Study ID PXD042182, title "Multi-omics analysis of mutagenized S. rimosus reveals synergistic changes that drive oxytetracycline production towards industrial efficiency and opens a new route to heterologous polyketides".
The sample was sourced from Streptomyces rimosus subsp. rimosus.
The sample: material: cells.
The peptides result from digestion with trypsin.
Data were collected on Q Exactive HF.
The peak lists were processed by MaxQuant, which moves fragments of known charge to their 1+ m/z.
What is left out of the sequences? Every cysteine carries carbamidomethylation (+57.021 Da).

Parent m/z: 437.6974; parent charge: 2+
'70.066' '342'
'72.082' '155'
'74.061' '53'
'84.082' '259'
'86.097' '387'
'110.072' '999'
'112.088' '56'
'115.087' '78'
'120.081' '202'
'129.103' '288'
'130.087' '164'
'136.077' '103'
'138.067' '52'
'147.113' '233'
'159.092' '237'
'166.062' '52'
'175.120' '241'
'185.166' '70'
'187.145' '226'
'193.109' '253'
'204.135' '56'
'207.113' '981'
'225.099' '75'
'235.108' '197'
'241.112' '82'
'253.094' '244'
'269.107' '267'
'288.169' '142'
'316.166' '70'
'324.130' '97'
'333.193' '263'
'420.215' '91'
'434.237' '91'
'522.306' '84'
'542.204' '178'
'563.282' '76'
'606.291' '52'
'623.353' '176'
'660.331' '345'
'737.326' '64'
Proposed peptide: HMGTDWK (high, 95%)
Modifications: none; Formula: C38H55N11O11S; Calculated monoisotopic mass: 873.3803 Da; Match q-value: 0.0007; Measured neutral mass: 873.380 Da; Order not shown by the fragments: G3-D5
Peak identities: {"Imm-T": 74.061, "Imm-K-17": 84.082, "Imm-H": 110.072, "y1-18": 129.103, "y1-17": 130.087, "y1": 147.113, "Imm-W": 159.092, "a2": 241.112, "b2": 269.107, "y2-17": 316.166, "y2": 333.193, "b5": 542.204, "y5": 606.291, "y6": 737.326}